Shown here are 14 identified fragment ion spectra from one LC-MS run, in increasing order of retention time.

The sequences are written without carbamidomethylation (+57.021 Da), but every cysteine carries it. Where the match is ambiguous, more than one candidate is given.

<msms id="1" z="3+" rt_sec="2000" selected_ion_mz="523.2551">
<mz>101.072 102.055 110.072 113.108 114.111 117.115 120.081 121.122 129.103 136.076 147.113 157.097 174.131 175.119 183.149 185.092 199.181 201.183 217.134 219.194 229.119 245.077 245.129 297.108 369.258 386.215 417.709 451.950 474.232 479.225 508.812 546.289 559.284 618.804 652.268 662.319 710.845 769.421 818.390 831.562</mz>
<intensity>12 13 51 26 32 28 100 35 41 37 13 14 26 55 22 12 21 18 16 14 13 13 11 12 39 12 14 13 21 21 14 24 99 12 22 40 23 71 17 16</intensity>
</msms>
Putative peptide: FPSSQDHPLPSAER, 90%
Modifications: none
Monoisotopic mass: 1566.7427 Da
Marked peaks: 175.12 = y1+, 559.28 = y5+, 769.42 = y7+, 618.80 = y11++, 662.32 = y12++, 710.85 = y13++, 474.23 = y13+++, 245.13 = b2+, 217.13 = a2+, 157.10 = PS-CO internal, 185.09 = PS internal, 652.27 = PSSQDH internal, 101.07 = imm Q, 102.06 = imm E, 110.07 = imm H, 120.08 = imm F

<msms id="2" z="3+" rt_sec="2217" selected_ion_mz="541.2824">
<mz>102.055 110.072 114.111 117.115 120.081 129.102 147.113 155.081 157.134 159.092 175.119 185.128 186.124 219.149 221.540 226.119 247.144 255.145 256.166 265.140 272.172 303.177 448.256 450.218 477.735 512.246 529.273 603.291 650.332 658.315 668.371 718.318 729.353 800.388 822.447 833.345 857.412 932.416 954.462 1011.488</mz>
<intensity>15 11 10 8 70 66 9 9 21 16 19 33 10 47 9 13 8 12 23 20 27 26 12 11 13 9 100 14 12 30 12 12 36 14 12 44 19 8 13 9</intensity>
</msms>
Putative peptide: LAALGGGAGPGAAEPEQR, 99%
Modifications: none
Monoisotopic mass: 1620.8220 Da
Marked peaks: 175.12 = y1+, 303.18 = y2+, 529.27 = y4+, 265.14 = y4++, 658.32 = y5+, 729.35 = y6+, 800.39 = y7+, 857.41 = y8+, 954.46 = y9+, 477.74 = y9++, 1011.49 = y10+, 185.13 = b2+, 256.17 = b3+, 668.37 = b9+, 822.45 = b11+, 512.25 = y4-NH3+, 157.13 = a2+, 155.08 = GP internal, 226.12 = AGP internal, 102.06 = imm E

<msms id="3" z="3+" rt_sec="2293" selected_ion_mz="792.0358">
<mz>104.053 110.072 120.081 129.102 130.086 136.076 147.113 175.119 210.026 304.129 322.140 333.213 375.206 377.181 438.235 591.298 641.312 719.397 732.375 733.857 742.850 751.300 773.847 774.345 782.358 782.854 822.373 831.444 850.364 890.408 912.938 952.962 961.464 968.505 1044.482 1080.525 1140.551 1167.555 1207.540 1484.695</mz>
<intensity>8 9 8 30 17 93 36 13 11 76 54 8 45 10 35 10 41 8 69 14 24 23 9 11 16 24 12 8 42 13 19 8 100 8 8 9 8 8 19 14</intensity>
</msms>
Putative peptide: ASYMPPKDPGYSTEMKEESVK, 99%
Modifications: none
Monoisotopic mass: 2373.0868 Da
Marked peaks: 147.11 = y1+, 333.21 = y3+, 591.30 = y5+, 719.40 = y6+, 1080.53 = y9+, 1167.56 = y10+, 1484.70 = y13+, 742.85 = y13++, 912.94 = y16++, 961.46 = y17++, 322.14 = b3+, 890.41 = b8+, 1044.48 = b10+, 1207.54 = b11+, 129.10 = y1-H2O+, 130.09 = y1-NH3+, 304.13 = b3-H2O+, 438.24 = PPKD internal, 104.05 = imm M, 136.08 = imm Y

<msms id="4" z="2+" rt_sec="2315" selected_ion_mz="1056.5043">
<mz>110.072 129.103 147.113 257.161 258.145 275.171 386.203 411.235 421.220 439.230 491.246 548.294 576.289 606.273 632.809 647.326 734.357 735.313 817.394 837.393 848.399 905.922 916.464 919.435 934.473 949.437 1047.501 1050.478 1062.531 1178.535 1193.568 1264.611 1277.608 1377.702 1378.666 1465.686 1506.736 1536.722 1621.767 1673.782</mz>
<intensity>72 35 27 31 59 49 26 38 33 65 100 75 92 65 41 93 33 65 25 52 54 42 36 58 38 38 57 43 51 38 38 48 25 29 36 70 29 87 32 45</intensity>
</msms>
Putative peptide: TLSHHASTVQMALEDSEQK, 99%
Modifications: none
Monoisotopic mass: 2110.9953 Da
Marked peaks: 147.11 = y1+, 275.17 = y2+, 491.25 = y4+, 606.27 = y5+, 735.31 = y6+, 848.40 = y7+, 919.44 = y8+, 1050.48 = y9+, 1178.54 = y10+, 1277.61 = y11+, 1465.69 = y13+, 1536.72 = y14+, 1673.78 = y15+, 837.39 = y15++, 905.92 = y16++, 949.44 = y17++, 439.23 = b4+, 576.29 = b5+, 647.33 = b6+, 734.36 = b7+, 934.47 = b9+, 1062.53 = b10+, 1193.57 = b11+, 1264.61 = b12+, 632.81 = b12++, 1377.70 = b13+, 1506.74 = b14+, 1621.77 = b15+, 129.10 = y1-H2O+, 257.16 = y2-H2O+, 258.15 = y2-NH3+, 386.20 = y3-H2O+, 421.22 = b4-H2O+, 817.39 = b8-H2O+, 916.46 = b9-H2O+, 411.24 = a4+, 548.29 = a5+, 1047.50 = parent-H2O++, 110.07 = imm H

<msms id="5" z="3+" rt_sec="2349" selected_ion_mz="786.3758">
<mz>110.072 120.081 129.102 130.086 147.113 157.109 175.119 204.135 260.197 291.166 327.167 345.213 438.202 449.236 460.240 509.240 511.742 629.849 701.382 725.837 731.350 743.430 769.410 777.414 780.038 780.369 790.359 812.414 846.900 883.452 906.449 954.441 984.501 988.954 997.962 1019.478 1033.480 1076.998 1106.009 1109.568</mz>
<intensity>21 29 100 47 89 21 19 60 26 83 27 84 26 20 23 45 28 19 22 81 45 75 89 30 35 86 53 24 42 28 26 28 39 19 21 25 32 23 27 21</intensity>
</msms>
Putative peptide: RHAEQERDELADEITNSASGK via the M+1 peak, 90%
Modifications: none
Monoisotopic mass: 2355.1051 Da
Marked peaks: 147.11 = y1+, 204.14 = y2+, 291.17 = y3+, 449.24 = y5+, 777.41 = y8+, 906.45 = y9+, 511.74 = b8++, 725.84 = b12++, 790.36 = b13++, 846.90 = b14++, 954.44 = b16++, 997.96 = b17++, 1033.48 = b18++, 1077.00 = b19++, 129.10 = y1-H2O+, 130.09 = y1-NH3+, 988.95 = b17-H2O++, 780.04 = parent-H2O+++, 780.37 = parent-NH3+++, 110.07 = imm H

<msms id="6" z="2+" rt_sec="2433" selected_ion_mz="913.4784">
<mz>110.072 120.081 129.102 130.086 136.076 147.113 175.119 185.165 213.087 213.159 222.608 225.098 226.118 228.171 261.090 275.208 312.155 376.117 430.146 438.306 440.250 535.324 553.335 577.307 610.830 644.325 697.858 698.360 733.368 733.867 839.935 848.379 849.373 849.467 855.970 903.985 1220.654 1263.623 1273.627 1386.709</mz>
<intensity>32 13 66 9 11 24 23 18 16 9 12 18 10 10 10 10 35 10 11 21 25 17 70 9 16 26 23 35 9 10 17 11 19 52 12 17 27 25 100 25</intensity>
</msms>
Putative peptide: DPVKLPTTAASTPDAVDK, 99%
Modifications: none
Monoisotopic mass: 1824.9469 Da
Marked peaks: 147.11 = y1+, 644.33 = y6+, 1273.63 = y13+, 1386.71 = y14+, 855.97 = y17++, 213.09 = b2+, 312.16 = b3+, 440.25 = b4+, 553.34 = b5+, 697.86 = b14++, 129.10 = y1-H2O+, 130.09 = y1-NH3+, 535.32 = b5-H2O+, 228.17 = VK internal, 438.31 = PVKL internal, 698.36 = b14++ isotope

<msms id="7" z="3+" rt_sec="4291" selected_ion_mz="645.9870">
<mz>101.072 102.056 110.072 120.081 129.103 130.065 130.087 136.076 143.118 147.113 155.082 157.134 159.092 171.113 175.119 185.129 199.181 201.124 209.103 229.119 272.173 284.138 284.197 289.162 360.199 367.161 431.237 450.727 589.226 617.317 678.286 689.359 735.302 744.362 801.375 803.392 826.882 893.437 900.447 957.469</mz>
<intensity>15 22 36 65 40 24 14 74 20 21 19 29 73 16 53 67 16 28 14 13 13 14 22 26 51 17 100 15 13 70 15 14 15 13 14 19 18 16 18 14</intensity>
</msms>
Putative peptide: LAVPGPDGGGGTGPWWAAGGR, 99%
Modifications: none
Monoisotopic mass: 1934.9387 Da
Marked peaks: 175.12 = y1+, 289.16 = y3+, 360.20 = y4+, 431.24 = y5+, 617.32 = y6+, 803.39 = y7+, 900.45 = y8+, 450.73 = y8++, 957.47 = y9+, 826.88 = y18++, 185.13 = b2+, 284.20 = b3+, 689.36 = b8-H2O+, 157.13 = a2+, 143.12 = AV-CO internal, 155.08 = PG internal, 171.11 = AV internal, 284.14 = PW internal, 367.16 = PGPD internal, 159.09 = imm W

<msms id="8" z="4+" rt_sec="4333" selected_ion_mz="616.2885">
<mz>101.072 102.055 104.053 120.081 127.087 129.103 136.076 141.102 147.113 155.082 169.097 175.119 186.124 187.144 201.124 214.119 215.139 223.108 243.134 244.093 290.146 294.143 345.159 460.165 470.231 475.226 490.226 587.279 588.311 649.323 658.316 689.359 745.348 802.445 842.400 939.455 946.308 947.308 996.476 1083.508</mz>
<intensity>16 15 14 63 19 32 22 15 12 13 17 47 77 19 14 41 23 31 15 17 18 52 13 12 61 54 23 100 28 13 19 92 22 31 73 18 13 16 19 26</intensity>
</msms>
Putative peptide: NVMSAFGLTDDQVSGPPSAPAEDR via the M+1 peak, 90%
Modifications: none
Monoisotopic mass: 2460.1227 Da
Marked peaks: 175.12 = y1+, 290.15 = y2+, 490.23 = y4+, 587.28 = y5+, 294.14 = y5++, 658.32 = y6+, 745.35 = y7+, 842.40 = y8+, 939.46 = y9+, 470.23 = y9++, 996.48 = y10+, 1083.51 = y11+, 214.12 = b2+, 345.16 = b3+, 186.12 = a2+, 127.09 = GP-CO internal, 141.10 = AP-CO internal, 155.08 = GP internal, 169.10 = AP internal, 187.14 = LT-CO internal, 215.14 = LT internal, 244.09 = DQ internal, 460.17 = TDDQ internal, 101.07 = imm Q, 102.06 = imm E, 104.05 = imm M, 120.08 = imm F

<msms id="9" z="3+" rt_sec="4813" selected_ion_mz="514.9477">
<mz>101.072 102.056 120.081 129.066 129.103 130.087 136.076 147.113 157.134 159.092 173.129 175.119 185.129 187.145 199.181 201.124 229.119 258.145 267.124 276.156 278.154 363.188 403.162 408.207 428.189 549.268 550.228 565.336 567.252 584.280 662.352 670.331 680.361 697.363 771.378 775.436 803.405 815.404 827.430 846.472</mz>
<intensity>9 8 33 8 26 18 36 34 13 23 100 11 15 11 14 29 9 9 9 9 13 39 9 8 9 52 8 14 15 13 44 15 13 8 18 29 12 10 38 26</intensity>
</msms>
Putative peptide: AGQGNVGLALLWSEK, 99%
Modifications: none
Monoisotopic mass: 1541.8202 Da
Marked peaks: 147.11 = y1+, 276.16 = y2+, 363.19 = y3+, 549.27 = y4+, 662.35 = y5+, 775.44 = y6+, 846.47 = y7+, 129.07 = b2+, 428.19 = b5+, 584.28 = b7+, 697.36 = b8+, 129.10 = y1-H2O+, 130.09 = y1-NH3+, 258.15 = y2-H2O+, 567.25 = b7-NH3+, 101.07 = a2+, 157.13 = LA-CO internal, 185.13 = LA internal, 403.16 = WSE internal, 102.06 = imm E, 159.09 = imm W

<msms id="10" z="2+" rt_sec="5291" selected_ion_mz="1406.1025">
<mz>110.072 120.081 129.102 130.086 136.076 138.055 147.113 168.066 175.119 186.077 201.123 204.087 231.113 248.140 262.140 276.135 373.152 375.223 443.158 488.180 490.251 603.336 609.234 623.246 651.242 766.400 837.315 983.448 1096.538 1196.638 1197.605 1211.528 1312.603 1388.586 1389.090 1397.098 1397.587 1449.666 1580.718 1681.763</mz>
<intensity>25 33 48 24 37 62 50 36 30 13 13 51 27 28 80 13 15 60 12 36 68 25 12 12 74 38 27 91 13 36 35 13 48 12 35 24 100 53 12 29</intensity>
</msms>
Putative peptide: QFDNYGEEFTMHDTIGCYLDIDK, 99%
Modifications: only the fixed ones
Monoisotopic mass: 2810.1840 Da
Marked peaks: 147.11 = y1+, 262.14 = y2+, 375.22 = y3+, 490.25 = y4+, 603.34 = y5+, 766.40 = y6+, 983.45 = y8+, 1096.54 = y9+, 1312.60 = y11+, 1449.67 = y12+, 1580.72 = y13+, 1681.76 = y14+, 276.14 = b2+, 129.10 = y1-H2O+, 130.09 = y1-NH3+, 373.15 = b3-H2O+, 488.18 = b4-NH3+, 651.24 = b5-NH3+, 837.32 = b7-NH3+, 248.14 = a2+, 1397.10 = parent-H2O++, 1397.59 = parent-NH3++, 110.07 = imm H, 120.08 = imm F, 136.08 = imm Y

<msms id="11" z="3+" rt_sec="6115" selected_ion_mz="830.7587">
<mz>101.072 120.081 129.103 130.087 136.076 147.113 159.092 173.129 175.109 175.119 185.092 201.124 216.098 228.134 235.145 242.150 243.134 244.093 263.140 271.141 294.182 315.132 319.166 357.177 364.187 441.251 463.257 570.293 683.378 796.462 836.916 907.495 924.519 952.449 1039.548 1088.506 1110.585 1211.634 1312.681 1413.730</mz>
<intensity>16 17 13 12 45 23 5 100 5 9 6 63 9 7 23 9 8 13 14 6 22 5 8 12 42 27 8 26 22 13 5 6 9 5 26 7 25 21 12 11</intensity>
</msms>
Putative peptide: TVYVGNLNSQTTTADQLLEFFK via the M+1 peak, 90%
Modifications: none
Monoisotopic mass: 2488.2486 Da
Marked peaks: 147.11 = y1+, 294.18 = y2+, 441.25 = y3+, 570.29 = y4+, 683.38 = y5+, 796.46 = y6+, 924.52 = y7+, 1039.55 = y8+, 1110.59 = y9+, 1211.63 = y10+, 1312.68 = y11+, 1413.73 = y12+, 201.12 = b2+, 364.19 = b3+, 463.26 = b4+, 129.10 = y1-H2O+, 130.09 = y1-NH3+, 907.50 = y7-NH3+, 173.13 = a2+, 216.10 = SQ internal, 228.13 = NL internal, 235.15 = VY-CO internal, 242.15 = QL internal, 243.13 = LE internal, 244.09 = DQ internal, 263.14 = VY internal, 271.14 = VGN internal, 315.13 = ADQ internal, 357.18 = DQL internal, 101.07 = imm Q, 120.08 = imm F, 136.08 = imm Y

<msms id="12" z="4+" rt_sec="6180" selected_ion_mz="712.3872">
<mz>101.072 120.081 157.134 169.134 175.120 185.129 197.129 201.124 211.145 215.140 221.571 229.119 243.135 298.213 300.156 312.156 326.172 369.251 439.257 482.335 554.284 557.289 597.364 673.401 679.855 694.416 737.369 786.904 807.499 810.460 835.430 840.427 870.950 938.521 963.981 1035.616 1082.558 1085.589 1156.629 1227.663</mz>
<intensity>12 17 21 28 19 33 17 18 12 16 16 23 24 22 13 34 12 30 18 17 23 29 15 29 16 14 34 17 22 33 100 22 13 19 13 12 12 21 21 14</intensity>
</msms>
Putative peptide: LALAIDPLLDAAPVDMAAFQHGSLLQR, 99%
Modifications: none
Monoisotopic mass: 2845.5160 Da
Marked peaks: 175.12 = y1+, 673.40 = y6+, 810.46 = y7+, 938.52 = y8+, 1085.59 = y9+, 1156.63 = y10+, 1227.66 = y11+, 679.86 = y12++, 737.37 = y13++, 786.90 = y14++, 835.43 = y15++, 557.29 = y15+++, 870.95 = y16++, 963.98 = y18++, 185.13 = b2+, 298.21 = b3+, 369.25 = b4+, 482.34 = b5+, 597.36 = b6+, 694.42 = b7+, 807.50 = b8+, 1035.62 = b10+, 157.13 = a2+, 169.13 = PV-CO internal, 197.13 = PV internal, 201.12 = SL internal, 211.15 = PL internal, 229.12 = ID internal, 300.16 = AID internal, 312.16 = PVD internal, 326.17 = IDP internal, 439.26 = IDPL internal, 101.07 = imm Q, 120.08 = imm F

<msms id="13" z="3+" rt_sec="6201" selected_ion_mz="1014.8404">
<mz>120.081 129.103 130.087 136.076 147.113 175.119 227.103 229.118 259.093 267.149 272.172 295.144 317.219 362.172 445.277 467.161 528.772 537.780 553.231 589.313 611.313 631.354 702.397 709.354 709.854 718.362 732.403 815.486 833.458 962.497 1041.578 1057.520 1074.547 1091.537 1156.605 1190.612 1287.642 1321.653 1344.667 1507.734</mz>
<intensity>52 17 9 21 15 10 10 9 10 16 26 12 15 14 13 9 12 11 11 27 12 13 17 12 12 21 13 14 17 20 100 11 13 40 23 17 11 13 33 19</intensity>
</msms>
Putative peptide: QLGLHPNWQFVDVYGMDPELLSMVPR via the M+1 peak, 90%
Modifications: none
Monoisotopic mass: 3040.4939 Da
Marked peaks: 175.12 = y1+, 272.17 = y2+, 589.31 = y5+, 702.40 = y6+, 815.49 = y7+, 1041.58 = y9+, 1156.61 = y10+, 1287.64 = y11+, 1344.67 = y12+, 1507.73 = y13+, 1074.55 = b9+, 537.78 = b9++, 611.31 = b10++, 718.36 = b12++, 1057.52 = b9-NH3+, 528.77 = b9-H2O++, 709.35 = b12-H2O++, 709.85 = b12-NH3++, 227.10 = PE internal, 362.17 = FVD internal, 467.16 = YGMD internal, 120.08 = imm F, 136.08 = imm Y

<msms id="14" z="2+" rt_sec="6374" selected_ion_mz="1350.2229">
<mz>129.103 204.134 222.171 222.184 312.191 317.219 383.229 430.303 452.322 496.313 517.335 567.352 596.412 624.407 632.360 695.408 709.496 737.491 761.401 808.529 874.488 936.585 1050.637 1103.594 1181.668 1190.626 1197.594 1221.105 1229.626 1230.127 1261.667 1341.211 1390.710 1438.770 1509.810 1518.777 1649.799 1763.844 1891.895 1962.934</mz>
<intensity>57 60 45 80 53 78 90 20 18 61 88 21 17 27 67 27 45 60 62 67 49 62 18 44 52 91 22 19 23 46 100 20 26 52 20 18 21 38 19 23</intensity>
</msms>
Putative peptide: KLPLTALAQNMQEASTQLEDSLLGK, 99%
Modifications: none
Monoisotopic mass: 2698.4211 Da
Marked peaks: 204.13 = y2+, 317.22 = y3+, 430.30 = y4+, 517.34 = y5+, 632.36 = y6+, 761.40 = y7+, 874.49 = y8+, 1103.59 = y10+, 1190.63 = y11+, 1261.67 = y12+, 1390.71 = y13+, 1518.78 = y14+, 1649.80 = y15+, 1763.84 = y16+, 1891.90 = y17+, 1962.93 = y18+, 1229.63 = y23++, 452.32 = b4+, 624.41 = b6+, 737.49 = b7+, 808.53 = b8+, 936.59 = b9+, 1050.64 = b10+, 1181.67 = b11+, 1438.77 = b13+, 1509.81 = b14+, 129.10 = y1-H2O+, 1221.11 = y23-NH3++, 596.41 = a6+, 709.50 = a7+, 1341.21 = parent-H2O++, 312.19 = PLT internal, 383.23 = PLTA internal, 496.31 = PLTAL internal, 567.35 = PLTALA internal, 1230.13 = y23++ isotope

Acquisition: This sample is of Homo sapiens origin. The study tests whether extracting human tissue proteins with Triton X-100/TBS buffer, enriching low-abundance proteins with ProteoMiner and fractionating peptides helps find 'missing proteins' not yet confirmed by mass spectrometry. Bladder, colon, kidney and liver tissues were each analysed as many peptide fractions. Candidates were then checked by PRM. Conditions of this sample: material: kidney tissue; method: LC-MS/MS, Q Exactive HF. The digesting enzyme was trypsin. Which fragmentation method? HCD.